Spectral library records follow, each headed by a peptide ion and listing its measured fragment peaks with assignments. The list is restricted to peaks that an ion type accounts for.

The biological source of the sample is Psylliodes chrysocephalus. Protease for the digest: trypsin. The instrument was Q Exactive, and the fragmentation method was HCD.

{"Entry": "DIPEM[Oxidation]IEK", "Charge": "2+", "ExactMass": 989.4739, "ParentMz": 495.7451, "ions": [[70.066, 10, "immonium P"], [84.045, 1, "immonium E-H2O"], [84.081, 5, "immonium K-NH3"], [86.097, 58, "immonium L/I"], [102.055, 1, "immonium E"], [104.053, 4, "immonium M"], [129.102, 10, "y1-H2O"], [130.086, 4, "y1-NH3"], [147.113, 10, "y1"], [201.123, 100, "a2"], [227.102, 3, "internal PE"], [229.118, 11, "b2"], [349.689, 17, "y6-CH4SO 2+"], [372.681, 3, "y6-H2O 2+"], [374.137, 6, "internal PEM[Oxidation]"], [381.689, 76, "y6 2+"], [472.274, 2, "y4-CH4SO"], [487.224, 4, "internal IPEM[Oxidation]"], [536.277, 4, "y4"], [601.317, 1, "y5-CH4SO"], [616.260, 3, "internal PEM[Oxidation]IE"], [665.316, 5, "y5"], [698.372, 16, "y6-CH4SO"], [762.371, 26, "y6"]]}
Estimated probability: 95%

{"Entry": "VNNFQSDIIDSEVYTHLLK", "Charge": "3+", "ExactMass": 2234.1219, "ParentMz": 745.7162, "ions": [[186.123, 20, "a2"], [197.092, 32, "b2-NH3"], [201.123, 39, "internal DI-CO"], [214.119, 100, "b2"], [229.093, 32, "internal NN"], [229.118, 35, "internal DI"], [234.124, 28, "internal NF-CO"], [260.197, 22, "y2"], [262.119, 16, "internal NF"], [276.133, 23, "internal FQ"], [311.134, 13, "b3-NH3"], [316.150, 32, "internal SDI"], [328.160, 49, "b3"], [331.124, 20, "internal QSD"], [373.282, 18, "y3"], [376.160, 21, "internal NNF"], [390.177, 17, "internal NFQ"], [444.208, 15, "internal QSDI"], [447.232, 13, "a4"], [475.228, 18, "b4"], [510.342, 29, "y4"], [611.390, 39, "y5"], [659.358, 19, "y11 2+"], [774.453, 72, "y6"], [805.343, 21, "b7"], [816.926, 30, "y14 2+"], [871.954, 16, "y15-H2O 2+"], [872.449, 37, "y15-NH3 2+"], [873.525, 58, "y7"], [880.954, 20, "y15 2+"], [901.404, 17, "b8-NH3"], [918.441, 15, "b8"], [954.493, 20, "y16 2+"], [1002.560, 25, "y8"], [1089.591, 46, "y9"], [1204.620, 98, "y10"], [1317.706, 66, "y11"], [1545.818, 14, "y13"], [1632.845, 27, "y14"]]}
Estimated probability: 99%